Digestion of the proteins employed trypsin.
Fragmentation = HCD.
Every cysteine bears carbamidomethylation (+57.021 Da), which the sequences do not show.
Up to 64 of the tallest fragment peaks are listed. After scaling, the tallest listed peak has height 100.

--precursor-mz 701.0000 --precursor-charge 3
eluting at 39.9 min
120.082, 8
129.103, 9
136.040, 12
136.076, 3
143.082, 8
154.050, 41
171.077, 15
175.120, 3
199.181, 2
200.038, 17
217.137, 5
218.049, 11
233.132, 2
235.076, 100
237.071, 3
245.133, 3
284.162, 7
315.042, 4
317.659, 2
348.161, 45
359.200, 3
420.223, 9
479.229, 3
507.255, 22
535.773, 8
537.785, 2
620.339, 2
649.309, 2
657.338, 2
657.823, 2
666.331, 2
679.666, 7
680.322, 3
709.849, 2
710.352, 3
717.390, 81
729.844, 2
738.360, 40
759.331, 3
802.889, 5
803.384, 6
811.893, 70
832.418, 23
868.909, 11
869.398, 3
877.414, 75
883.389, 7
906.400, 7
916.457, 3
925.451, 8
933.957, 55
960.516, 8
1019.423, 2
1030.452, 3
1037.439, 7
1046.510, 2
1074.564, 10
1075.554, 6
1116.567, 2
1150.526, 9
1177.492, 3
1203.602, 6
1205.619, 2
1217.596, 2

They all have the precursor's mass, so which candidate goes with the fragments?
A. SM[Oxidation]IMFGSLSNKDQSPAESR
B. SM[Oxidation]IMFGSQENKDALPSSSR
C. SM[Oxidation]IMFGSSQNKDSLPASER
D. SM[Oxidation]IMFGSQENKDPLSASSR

D: SM[Oxidation]IMFGSQENKDPLSASSR.

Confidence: 99%
Peak identities:
120.082	immonium F
171.077	b2-CH4SO
175.120	y1
217.137	internal-IM-CO
235.076	b2
245.133	internal-IM
284.162	b3-CH4SO
348.161	b3
359.200	y7++
420.223	y4
507.255	y5
537.785	y10++
620.339	y6
657.823	y12-NH3++
666.331	y12++
679.666	precursor-CH4SO+++
709.849	y13++
710.352	y13++ M+1
717.390	y7
729.844	y14-NH3++
738.360	y14++
802.889	y15-H2O++
803.384	y15-NH3++
811.893	y15++
832.418	y8
868.909	y16-NH3++
877.414	y16++
925.451	y17-NH3++
933.957	y17++
960.516	y9
1074.564	y10
1203.602	y11